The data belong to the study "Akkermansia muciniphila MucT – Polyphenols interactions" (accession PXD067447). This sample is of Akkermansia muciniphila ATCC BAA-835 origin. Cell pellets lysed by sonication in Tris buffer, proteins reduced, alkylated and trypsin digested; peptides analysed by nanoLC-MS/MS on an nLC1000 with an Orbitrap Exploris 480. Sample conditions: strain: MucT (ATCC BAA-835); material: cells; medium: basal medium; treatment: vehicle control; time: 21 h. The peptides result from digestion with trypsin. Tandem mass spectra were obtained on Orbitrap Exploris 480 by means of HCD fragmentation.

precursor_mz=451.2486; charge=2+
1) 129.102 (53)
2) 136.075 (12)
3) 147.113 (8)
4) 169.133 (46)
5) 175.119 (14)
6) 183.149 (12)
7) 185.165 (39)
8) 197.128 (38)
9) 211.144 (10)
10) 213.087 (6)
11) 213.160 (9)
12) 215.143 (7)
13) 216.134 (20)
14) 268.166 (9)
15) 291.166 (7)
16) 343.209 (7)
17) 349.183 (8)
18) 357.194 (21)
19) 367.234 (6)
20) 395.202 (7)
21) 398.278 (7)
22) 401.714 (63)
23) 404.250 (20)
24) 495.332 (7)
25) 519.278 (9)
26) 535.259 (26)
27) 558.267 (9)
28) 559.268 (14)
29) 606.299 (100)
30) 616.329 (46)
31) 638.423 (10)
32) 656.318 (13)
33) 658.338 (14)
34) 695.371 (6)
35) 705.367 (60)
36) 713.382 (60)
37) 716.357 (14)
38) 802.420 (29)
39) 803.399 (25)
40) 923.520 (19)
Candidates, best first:
1) VPVAWSSR 99%
Modified residues: none; Molecular formula: C41H64N12O11; Error: +1.0 ppm; Bonds covered: 6 of 7; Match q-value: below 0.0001; From protein: Prepilin-type N-terminal cleavage/methylation domain-containing protein (Amuc_0745, B2UQ46); Position in protein: 69-76; Organism: Akkermansia muciniphila; Order not shown by the fragments: none
Peak annotations: 169.133 [a2+]; 175.119 [y1+]; 197.128 [b2+]; 268.166 [internal-PVA]; 349.183 [y3+]; 357.194 [internal-VAW]; 367.234 [b4+]; 401.714 [y7++]; 535.259 [y4+]; 606.299 [y5+]; 705.367 [y6+]; 802.420 [y7+]
Probably mixed in: LVSKPLPPDLGSK, 3+, precursor 450.94. Ions: 147.113 [y1+]; 213.160 [b2+]; 291.166 [y3+]; 404.250 [y4+]; 519.278 [y5+]; 616.329 [y6+]; 638.423 [b6+]; 713.382 [y7+]; 923.520 [y9+]